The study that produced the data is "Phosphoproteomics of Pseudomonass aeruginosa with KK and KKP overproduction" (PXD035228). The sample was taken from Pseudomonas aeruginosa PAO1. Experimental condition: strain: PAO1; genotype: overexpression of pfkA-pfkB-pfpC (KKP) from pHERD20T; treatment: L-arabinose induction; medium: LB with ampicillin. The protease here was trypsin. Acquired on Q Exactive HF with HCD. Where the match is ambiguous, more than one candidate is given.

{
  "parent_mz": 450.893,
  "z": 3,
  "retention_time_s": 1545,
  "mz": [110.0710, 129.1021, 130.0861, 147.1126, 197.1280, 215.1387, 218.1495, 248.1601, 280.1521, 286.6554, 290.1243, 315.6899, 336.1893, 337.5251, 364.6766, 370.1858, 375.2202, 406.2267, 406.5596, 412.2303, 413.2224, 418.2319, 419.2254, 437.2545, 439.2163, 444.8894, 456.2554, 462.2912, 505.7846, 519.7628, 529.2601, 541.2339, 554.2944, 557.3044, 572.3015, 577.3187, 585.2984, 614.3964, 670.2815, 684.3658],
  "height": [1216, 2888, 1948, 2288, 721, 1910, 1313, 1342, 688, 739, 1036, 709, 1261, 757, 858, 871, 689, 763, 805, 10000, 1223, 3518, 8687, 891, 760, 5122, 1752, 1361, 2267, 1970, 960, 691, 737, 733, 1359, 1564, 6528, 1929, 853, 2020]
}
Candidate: ELHS(ph)KVDTLTK
Estimated confidence: confident, 99%
Other contenders: -
Mods: phosphorylation on S4 | Chemical formula: C55H96N15O22P | Calculated mass: 1349.6592 Da | Intensity explained: 35% | Cleavages seen: 5 of 10 | Protein's organism: Pseudomonas aeruginosa | Measured neutral mass: 1349.657 Da
Fragment ions:
110.0710 imm. H
129.1021 y1-18
130.0861 y1-17
147.1126 y1
215.1387 a2
248.1601 y2
370.1858 y9^3+
418.2319 parent-98^3+
437.2545 y8-98^2+
444.8894 parent-18^3+
462.2912 y4
505.7846 y9-98^2+
577.3187 y5